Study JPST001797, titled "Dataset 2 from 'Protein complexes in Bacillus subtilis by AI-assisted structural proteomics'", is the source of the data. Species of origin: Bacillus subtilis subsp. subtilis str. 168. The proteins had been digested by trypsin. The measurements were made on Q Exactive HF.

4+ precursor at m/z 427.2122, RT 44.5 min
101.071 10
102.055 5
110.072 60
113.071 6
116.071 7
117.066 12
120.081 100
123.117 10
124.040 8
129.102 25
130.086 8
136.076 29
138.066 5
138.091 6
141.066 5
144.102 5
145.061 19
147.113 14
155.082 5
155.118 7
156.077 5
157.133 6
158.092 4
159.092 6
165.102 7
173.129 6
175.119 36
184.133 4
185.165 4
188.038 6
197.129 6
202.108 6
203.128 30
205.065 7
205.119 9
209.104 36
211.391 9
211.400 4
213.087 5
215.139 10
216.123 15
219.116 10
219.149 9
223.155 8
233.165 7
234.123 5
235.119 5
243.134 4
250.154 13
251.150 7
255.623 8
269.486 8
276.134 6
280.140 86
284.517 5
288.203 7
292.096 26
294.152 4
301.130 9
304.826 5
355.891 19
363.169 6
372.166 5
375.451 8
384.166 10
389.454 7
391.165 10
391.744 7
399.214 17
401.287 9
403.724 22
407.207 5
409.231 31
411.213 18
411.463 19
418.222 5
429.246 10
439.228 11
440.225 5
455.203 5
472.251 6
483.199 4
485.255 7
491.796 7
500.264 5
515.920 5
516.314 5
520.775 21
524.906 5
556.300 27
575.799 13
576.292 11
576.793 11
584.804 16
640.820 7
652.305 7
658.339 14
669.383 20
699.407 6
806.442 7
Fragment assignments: 175.119 is y1; 409.231 is y3; 205.119 is y3²⁺; 556.300 is y4; 669.383 is y5; 806.442 is y6; 403.724 is y6²⁺; 269.486 is y6³⁺; 485.255 is y7²⁺; 520.775 is y8²⁺; 584.804 is y9²⁺; 658.339 is y10²⁺; 439.228 is y10³⁺; 472.251 is y11³⁺; 145.061 is b2; 292.096 is b3; 391.165 is b4; 158.092 is y1-NH3; 576.292 is y9-NH3²⁺; 117.066 is a2; 363.169 is a4; 411.213 is precursor-CH4SO⁴⁺; 205.065 is GM(+15.99) internal; 223.155 is HL-CO internal; 235.119 is PH internal; 251.150 is HL internal; 276.134 is FQ internal; 301.130 is YH internal; 372.166 is AYH internal; 101.071 is imm(Q); 110.072 is imm(H); 120.081 is imm(F); 136.076 is imm(Y); 411.463 is precursor-CH4SO⁴⁺+i; 576.793 is y9-NH3²⁺+i
Best candidate: SGM(+15.99)VFQAYHLFPHR
Confidence: 99%
Molecular formula: C79H112N22O19S | Monoisotopic mass: 1704.8195 Da | Explained intensity: 50% | Cleavages seen: 11 of 13 | From protein: L-cystine import ATP-binding protein TcyC (tcyC, P39456) | Protein's organism: Bacillus subtilis | Precursor neutral mass: 1704.820 Da | Stretches of unproven order: S1-G2, P12-H13